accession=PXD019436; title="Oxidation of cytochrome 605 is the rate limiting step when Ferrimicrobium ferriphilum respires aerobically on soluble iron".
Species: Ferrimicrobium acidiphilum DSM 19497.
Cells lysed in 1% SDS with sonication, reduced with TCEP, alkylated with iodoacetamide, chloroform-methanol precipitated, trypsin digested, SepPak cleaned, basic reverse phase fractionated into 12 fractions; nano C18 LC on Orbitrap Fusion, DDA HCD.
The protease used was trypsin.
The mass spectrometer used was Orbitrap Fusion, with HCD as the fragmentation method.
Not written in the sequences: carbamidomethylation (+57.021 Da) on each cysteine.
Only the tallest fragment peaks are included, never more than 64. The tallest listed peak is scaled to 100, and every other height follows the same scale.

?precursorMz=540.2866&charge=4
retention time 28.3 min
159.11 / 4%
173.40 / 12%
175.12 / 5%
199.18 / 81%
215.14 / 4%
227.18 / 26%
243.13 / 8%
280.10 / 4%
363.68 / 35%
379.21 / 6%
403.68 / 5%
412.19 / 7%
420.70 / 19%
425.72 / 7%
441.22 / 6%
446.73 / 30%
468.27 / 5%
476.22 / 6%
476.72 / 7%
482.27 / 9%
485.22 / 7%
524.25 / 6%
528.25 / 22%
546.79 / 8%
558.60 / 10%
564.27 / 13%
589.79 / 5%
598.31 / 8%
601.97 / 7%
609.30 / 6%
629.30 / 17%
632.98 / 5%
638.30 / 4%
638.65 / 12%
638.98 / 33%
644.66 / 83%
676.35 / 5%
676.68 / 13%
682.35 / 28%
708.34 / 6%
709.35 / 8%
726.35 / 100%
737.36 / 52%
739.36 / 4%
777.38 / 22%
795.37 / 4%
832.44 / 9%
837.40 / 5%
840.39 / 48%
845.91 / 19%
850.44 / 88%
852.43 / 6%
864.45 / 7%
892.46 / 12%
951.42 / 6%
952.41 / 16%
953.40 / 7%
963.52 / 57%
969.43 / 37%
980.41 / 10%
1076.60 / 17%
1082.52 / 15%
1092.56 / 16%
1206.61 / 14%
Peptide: LLGAIHSDGVILENPTSHER [0.99]
Molecular formula: C93H152N28O31
Monoisotopic mass: 2157.1178 Da
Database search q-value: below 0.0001
Protein's organism: Ferrimicrobium acidiphilum
Observed mass: 2157.117 Da
Order taken from the database: G3-A4, S7-D8, H18-E19
Peak identities: y1 at 175.12 | a2 at 199.18 | internal LE-CO at 215.14 | b2 at 227.18 | internal LE at 243.13 | y6^2 at 363.68 | internal GAIH at 379.21 | y7-NH3^2 at 412.19 | y7^2 at 420.70 | y3 at 441.22 | y8-H2O^2 at 476.22 | y8-H2O^2 iso1 at 476.72 | b10^2 at 482.27 | y8^2 at 485.22 | y4 at 528.25 | y15^3 at 564.27 | y10-NH3^2 at 589.79 | y10^2 at 598.31 | y16^3 at 601.97 | y5 at 629.30 | y18^3 at 644.66 | y12^2 at 676.35 | y19^3 at 682.35 | y6-H2O at 708.34 | y6 at 726.35 | y14^2 at 777.38 | y15-NH3^2 at 837.40 | y7 at 840.39 | y15^2 at 845.91 | b9 at 864.45 | y8-H2O at 951.42 | y8-NH3 at 952.41 | b10 at 963.52 | y8 at 969.43 | b11 at 1076.60 | y9 at 1082.52